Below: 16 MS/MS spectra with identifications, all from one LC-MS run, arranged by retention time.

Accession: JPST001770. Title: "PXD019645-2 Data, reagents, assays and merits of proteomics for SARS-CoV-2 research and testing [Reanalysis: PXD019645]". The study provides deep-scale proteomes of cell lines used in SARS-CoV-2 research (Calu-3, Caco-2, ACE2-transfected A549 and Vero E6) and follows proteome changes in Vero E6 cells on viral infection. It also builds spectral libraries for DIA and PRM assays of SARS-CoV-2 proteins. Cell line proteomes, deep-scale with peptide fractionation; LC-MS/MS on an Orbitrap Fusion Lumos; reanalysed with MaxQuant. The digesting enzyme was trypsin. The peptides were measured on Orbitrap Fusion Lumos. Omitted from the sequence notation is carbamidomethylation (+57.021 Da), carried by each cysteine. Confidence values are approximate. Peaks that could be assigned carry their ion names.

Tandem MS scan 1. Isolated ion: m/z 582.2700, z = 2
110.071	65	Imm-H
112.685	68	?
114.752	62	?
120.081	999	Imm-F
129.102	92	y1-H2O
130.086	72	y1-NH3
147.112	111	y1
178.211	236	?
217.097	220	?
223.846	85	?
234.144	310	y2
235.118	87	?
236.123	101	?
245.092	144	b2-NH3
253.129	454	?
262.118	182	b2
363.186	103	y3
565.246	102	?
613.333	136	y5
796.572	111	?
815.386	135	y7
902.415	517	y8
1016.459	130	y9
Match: FNSSDHIESK
Assignment confidence: 99%
Formula: C49H74N14O19; Share of listed intensity explained: 66%; Bond coverage: 7 of 9; Neutral mass: 1162.525 Da

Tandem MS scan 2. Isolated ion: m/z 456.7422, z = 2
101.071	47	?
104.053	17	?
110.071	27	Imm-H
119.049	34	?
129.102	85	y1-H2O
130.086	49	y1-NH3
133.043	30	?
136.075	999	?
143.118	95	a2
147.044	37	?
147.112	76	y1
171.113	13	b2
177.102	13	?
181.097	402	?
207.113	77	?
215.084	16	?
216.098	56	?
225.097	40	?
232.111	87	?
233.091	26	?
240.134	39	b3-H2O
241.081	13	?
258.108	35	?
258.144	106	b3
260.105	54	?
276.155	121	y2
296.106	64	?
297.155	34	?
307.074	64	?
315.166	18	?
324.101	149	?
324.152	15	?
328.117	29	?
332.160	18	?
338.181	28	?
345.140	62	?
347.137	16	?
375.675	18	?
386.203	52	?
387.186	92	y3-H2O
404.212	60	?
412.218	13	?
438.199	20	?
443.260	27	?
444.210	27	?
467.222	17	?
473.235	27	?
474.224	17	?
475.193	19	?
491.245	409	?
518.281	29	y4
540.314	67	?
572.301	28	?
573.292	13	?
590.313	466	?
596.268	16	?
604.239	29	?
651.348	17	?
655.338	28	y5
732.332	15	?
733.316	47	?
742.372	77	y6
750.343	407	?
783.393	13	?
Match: GISHLEEK
Assignment confidence: 90%
Formula: C39H65N11O14; Share of listed intensity explained: 16%; Bond coverage: 5 of 7; Neutral mass: 911.470 Da

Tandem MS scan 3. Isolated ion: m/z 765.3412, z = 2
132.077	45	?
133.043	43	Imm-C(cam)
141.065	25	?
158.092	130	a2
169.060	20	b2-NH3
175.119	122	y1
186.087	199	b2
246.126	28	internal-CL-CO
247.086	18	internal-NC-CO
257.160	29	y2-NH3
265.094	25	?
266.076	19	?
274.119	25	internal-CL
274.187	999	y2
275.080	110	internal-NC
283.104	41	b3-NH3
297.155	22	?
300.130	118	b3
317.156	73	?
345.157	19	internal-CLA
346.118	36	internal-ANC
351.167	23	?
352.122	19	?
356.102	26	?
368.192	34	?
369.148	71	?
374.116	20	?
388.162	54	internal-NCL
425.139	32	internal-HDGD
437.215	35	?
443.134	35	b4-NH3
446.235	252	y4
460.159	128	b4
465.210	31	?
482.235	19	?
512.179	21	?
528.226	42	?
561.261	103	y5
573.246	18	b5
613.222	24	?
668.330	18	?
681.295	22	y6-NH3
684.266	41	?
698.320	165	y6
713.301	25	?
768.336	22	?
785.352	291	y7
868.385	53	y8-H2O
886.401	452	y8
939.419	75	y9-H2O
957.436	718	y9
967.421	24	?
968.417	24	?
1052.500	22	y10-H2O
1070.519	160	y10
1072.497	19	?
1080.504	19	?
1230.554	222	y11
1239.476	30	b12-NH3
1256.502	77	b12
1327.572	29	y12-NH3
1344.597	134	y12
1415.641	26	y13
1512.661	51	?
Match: NANCLATSHDGDVR
Assignment confidence: 99%
Formula: C59H96N22O24S; Share of listed intensity explained: 86%; Bond coverage: 12 of 13; Neutral mass: 1528.668 Da

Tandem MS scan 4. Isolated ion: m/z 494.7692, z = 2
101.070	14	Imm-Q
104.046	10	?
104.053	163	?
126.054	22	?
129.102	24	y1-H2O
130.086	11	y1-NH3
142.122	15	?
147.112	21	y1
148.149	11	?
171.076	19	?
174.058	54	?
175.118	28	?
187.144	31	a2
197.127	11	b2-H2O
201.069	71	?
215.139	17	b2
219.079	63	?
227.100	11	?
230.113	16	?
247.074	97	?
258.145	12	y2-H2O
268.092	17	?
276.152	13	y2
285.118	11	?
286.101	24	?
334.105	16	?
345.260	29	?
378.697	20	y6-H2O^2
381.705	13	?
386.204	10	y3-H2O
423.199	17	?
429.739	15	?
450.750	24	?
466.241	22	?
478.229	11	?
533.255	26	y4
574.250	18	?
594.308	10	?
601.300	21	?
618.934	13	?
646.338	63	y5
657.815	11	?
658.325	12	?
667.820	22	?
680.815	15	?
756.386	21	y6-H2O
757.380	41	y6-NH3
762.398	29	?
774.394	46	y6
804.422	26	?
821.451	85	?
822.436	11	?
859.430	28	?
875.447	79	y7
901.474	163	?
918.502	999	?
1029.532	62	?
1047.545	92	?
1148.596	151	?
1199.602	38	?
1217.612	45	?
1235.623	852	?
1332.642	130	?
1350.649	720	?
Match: ITQLEQEK
Assignment confidence: 90%
Formula: C42H73N11O16; Share of listed intensity explained: 10%; Bond coverage: 6 of 7; Neutral mass: 987.524 Da

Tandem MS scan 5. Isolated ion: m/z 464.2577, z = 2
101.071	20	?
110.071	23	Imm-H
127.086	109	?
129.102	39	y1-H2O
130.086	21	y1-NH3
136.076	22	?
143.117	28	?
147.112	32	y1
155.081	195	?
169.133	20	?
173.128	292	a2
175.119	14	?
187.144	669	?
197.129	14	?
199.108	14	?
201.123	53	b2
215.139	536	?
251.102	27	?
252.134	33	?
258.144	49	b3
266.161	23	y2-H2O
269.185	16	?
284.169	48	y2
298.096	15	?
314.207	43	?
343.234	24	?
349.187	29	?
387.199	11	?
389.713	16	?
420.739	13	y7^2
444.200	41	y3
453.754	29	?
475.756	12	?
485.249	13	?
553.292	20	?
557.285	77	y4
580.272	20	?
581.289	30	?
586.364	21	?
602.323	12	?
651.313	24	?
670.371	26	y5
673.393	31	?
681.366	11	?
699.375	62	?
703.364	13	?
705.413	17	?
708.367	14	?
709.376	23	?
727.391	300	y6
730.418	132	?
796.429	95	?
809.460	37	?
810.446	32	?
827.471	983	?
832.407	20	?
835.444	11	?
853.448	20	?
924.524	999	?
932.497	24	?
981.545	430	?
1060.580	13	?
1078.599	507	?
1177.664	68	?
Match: SLGLLCHK
Assignment confidence: 90%
Formula: C40H70N12O11S; Share of listed intensity explained: 16%; Bond coverage: 7 of 7; Neutral mass: 926.501 Da

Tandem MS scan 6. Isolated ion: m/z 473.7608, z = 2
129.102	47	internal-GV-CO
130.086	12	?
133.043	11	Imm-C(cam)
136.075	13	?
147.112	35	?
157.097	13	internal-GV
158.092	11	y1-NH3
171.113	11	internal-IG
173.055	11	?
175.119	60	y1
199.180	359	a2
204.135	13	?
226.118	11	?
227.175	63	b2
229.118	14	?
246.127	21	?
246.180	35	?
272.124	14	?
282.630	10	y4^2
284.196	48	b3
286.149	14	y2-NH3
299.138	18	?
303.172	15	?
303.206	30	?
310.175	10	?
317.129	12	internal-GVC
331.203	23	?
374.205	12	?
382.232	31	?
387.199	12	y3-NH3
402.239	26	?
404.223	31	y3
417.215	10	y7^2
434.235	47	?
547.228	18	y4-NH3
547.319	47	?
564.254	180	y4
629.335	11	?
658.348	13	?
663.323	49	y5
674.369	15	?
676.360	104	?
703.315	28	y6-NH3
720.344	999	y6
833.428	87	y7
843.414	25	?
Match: LIGVCTQR
Assignment confidence: 99%
Formula: C39H71N13O12S; Share of listed intensity explained: 77%; Bond coverage: 6 of 7; Neutral mass: 945.507 Da

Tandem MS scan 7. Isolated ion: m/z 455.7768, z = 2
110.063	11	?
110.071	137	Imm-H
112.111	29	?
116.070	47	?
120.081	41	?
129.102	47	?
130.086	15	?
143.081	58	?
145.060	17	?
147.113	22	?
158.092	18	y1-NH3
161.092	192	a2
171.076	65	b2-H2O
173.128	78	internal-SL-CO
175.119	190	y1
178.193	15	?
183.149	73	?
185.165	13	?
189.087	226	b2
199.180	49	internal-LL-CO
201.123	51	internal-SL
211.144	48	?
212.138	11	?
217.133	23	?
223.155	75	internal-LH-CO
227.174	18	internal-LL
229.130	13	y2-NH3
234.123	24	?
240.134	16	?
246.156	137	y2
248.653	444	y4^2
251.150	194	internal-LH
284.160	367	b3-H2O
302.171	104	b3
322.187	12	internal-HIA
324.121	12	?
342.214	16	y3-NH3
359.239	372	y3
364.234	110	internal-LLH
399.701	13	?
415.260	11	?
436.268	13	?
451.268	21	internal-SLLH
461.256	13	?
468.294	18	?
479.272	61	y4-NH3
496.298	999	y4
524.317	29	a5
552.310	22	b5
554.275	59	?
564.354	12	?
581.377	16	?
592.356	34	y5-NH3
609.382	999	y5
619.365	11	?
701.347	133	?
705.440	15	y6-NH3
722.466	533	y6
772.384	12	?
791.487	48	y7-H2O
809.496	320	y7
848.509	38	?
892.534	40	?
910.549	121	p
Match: TSLLHIAR
Assignment confidence: 99%
Formula: C40H71N13O11; Share of listed intensity explained: 87%; Bond coverage: 7 of 7; Neutral mass: 909.539 Da

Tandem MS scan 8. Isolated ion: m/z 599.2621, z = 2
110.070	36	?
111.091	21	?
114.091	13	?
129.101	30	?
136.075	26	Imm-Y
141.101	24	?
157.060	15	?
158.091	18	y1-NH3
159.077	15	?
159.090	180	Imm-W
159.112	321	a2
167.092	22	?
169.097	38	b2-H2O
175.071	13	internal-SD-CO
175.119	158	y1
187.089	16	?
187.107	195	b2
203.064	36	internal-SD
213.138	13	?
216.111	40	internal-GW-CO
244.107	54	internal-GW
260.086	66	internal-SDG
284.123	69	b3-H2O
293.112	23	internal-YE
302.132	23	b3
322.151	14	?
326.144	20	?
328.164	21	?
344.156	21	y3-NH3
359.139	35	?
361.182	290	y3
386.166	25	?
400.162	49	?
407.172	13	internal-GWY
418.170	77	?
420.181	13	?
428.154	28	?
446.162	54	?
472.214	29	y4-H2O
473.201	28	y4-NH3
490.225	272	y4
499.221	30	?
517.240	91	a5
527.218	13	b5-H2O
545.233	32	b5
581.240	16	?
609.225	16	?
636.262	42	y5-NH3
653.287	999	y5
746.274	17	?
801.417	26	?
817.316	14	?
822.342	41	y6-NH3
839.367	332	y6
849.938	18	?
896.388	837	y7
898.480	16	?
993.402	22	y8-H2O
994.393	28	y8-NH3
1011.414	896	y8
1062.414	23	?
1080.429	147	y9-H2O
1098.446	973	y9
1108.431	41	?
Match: VSDGWYEGER
Assignment confidence: 99%
Formula: C52H72N14O19; Share of listed intensity explained: 89%; Bond coverage: 8 of 9; Neutral mass: 1196.510 Da

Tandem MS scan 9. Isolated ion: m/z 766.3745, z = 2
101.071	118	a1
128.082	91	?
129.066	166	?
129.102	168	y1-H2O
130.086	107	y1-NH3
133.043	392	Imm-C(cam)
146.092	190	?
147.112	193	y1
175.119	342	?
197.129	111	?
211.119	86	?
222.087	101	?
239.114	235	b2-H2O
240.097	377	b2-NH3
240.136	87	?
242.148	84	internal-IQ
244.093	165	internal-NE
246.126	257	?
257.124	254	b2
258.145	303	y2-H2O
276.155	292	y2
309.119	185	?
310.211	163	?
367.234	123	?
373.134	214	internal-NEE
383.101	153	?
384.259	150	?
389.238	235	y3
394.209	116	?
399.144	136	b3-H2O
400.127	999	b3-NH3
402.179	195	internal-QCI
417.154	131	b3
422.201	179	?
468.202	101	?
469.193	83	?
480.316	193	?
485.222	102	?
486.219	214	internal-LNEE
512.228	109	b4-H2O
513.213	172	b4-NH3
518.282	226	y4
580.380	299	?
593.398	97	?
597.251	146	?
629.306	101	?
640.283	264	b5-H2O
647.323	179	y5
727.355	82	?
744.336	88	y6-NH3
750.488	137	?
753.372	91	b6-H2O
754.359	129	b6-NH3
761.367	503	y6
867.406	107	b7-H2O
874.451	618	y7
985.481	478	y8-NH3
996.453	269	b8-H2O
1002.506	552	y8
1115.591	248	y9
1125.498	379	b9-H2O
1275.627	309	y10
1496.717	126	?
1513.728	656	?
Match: QQCIQLNEEIEK
Assignment confidence: 99%
Formula: C63H106N18O24S; Share of listed intensity explained: 67%; Bond coverage: 10 of 11; Neutral mass: 1530.734 Da

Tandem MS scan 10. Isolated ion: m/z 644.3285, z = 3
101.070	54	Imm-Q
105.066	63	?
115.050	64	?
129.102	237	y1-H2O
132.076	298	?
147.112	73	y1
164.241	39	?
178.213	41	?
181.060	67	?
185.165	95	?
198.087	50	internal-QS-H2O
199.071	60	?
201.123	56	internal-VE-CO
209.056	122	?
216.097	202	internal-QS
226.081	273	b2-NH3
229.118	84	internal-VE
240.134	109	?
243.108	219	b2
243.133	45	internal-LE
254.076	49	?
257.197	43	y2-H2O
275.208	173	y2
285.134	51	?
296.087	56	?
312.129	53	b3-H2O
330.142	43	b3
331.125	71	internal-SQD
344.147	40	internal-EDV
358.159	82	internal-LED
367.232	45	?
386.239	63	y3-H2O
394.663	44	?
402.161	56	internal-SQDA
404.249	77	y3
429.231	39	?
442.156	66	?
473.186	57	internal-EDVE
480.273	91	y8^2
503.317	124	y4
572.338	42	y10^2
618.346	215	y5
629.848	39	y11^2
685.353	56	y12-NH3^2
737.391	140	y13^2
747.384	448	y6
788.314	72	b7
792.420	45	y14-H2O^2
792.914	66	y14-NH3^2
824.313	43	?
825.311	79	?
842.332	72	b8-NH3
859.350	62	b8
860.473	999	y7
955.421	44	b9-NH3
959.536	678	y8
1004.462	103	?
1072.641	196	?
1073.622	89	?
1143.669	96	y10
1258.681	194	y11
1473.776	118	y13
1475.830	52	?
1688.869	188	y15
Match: NQSQSQDALVLEDVEKK
Assignment confidence: 99%
Formula: C80H135N23O32; Share of listed intensity explained: 76%; Bond coverage: 14 of 16; Neutral mass: 1929.964 Da

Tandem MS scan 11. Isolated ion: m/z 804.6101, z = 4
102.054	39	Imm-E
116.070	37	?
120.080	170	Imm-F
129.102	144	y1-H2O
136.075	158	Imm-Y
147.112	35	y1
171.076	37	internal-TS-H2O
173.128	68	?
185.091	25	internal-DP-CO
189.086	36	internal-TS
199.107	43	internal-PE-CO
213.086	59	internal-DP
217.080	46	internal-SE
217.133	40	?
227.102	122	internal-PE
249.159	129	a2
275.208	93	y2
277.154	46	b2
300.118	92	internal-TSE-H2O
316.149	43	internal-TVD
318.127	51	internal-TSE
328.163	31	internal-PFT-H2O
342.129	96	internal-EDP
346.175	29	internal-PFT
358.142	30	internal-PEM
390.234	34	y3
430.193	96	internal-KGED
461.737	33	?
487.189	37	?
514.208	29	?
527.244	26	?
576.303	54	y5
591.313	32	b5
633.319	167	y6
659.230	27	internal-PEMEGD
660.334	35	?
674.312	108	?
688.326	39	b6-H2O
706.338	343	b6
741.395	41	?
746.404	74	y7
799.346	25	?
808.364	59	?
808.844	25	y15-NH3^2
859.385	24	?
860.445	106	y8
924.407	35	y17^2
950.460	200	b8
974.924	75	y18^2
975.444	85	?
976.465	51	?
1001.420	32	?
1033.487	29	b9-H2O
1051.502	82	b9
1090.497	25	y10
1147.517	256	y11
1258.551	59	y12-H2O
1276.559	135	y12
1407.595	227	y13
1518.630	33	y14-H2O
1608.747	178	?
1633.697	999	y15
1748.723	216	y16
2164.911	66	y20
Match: YLKGEDPFTSETVDPEMEGDDNLGGEDKK
Assignment confidence: 99%
Formula: C136H207N33O55S; Share of listed intensity explained: 85%; Bond coverage: 20 of 28; Neutral mass: 3214.411 Da

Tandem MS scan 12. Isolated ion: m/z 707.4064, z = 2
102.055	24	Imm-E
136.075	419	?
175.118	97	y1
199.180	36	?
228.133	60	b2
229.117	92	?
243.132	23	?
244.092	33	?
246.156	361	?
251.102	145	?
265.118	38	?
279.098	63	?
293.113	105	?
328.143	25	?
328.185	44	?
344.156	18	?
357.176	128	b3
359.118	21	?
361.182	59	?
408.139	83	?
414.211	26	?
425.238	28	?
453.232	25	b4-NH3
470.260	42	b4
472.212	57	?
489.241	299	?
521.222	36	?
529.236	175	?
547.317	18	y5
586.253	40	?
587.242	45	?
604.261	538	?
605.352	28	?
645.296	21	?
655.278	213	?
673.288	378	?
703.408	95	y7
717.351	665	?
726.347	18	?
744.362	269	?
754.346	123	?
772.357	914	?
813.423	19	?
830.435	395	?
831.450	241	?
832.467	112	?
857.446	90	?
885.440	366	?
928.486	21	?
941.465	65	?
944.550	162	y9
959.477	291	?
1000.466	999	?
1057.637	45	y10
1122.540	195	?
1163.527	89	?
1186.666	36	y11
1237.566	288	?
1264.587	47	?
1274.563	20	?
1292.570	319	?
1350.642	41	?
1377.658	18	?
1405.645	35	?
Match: LNELIQVGATTVR
Assignment confidence: 90%
Formula: C61H108N18O20; Share of listed intensity explained: 7%; Bond coverage: 6 of 12; Neutral mass: 1412.798 Da

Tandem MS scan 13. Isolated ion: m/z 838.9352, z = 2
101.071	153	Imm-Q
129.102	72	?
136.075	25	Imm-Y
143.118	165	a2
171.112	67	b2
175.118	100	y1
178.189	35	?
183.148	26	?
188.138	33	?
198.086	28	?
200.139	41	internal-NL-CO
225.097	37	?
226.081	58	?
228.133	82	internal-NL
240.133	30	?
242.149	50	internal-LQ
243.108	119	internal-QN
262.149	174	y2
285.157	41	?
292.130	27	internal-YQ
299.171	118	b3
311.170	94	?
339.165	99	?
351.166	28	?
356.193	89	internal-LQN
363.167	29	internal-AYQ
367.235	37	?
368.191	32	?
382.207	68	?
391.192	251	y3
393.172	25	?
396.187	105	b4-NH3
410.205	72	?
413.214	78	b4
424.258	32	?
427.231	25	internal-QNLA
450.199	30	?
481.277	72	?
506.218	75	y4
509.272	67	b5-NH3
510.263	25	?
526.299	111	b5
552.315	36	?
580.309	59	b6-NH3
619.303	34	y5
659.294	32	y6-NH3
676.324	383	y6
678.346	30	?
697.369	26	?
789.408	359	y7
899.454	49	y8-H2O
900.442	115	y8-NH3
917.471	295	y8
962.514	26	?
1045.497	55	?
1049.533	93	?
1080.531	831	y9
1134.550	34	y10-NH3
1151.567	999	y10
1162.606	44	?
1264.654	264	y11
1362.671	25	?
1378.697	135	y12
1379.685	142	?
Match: GLQNLAYQLGLDESR
Assignment confidence: 99%
Formula: C72H117N21O25; Share of listed intensity explained: 79%; Bond coverage: 13 of 14; Neutral mass: 1675.856 Da

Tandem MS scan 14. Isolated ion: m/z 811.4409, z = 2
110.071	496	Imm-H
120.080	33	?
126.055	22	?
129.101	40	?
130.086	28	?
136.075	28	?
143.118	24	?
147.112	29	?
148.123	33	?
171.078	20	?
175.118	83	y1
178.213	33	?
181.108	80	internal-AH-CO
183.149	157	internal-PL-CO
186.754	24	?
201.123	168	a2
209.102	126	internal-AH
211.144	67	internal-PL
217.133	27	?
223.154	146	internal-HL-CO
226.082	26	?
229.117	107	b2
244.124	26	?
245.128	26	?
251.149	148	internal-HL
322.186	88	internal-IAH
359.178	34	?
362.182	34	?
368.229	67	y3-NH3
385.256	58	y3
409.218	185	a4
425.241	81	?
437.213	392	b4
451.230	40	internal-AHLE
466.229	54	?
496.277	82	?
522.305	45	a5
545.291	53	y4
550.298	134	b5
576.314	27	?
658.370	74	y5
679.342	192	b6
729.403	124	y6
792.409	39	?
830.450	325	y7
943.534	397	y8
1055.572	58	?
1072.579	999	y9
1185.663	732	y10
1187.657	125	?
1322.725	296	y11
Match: DIAHLEITALCPLR
Assignment confidence: 99%
Formula: C71H120N20O21S; Share of listed intensity explained: 86%; Bond coverage: 11 of 13; Neutral mass: 1620.867 Da

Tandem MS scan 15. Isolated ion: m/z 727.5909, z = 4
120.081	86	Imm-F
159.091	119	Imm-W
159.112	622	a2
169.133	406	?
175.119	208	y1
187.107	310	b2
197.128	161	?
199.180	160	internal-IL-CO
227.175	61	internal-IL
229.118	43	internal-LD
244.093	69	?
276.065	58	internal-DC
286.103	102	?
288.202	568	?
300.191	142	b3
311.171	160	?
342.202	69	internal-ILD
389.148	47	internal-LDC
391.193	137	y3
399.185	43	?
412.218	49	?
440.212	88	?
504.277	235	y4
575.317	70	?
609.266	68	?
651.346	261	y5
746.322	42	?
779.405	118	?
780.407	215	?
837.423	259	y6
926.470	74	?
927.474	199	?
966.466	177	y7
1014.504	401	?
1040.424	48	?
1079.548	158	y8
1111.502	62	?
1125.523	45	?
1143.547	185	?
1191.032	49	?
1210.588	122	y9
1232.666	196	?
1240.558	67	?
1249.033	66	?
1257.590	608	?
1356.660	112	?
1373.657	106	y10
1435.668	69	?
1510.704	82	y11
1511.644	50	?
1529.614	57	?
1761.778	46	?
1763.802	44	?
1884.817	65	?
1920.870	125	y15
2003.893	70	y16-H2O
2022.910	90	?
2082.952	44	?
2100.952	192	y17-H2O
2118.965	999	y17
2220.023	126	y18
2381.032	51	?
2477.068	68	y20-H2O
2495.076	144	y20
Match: SVILDCTPTGTHDHYMLEWFLTDR
Assignment confidence: 99%
Formula: C129H191N33O40S2; Share of listed intensity explained: 52%; Bond coverage: 16 of 23; Neutral mass: 2906.334 Da

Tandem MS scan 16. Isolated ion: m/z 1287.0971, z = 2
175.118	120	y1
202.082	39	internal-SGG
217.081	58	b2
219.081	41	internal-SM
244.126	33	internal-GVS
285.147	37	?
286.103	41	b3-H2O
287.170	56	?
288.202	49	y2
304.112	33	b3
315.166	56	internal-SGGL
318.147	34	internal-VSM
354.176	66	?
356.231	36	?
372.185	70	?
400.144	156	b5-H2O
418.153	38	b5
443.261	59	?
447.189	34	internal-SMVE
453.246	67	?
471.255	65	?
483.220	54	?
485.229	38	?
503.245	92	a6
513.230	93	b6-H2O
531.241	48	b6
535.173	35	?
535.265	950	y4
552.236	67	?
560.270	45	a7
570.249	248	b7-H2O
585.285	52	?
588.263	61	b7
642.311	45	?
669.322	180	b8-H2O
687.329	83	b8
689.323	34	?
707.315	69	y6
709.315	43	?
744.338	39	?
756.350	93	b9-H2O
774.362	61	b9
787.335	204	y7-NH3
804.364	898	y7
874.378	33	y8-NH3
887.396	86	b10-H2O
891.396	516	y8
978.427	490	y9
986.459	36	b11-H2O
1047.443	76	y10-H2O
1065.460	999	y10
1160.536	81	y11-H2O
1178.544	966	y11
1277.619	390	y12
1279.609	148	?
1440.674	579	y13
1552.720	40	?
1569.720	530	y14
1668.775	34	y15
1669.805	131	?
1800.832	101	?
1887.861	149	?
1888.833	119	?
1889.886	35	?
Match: SESGGLGVSMVEYVLSSSPGDSCLR
Assignment confidence: 99%
Formula: C106H173N29O41S2; Share of listed intensity explained: 85%; Bond coverage: 20 of 24; Neutral mass: 2572.180 Da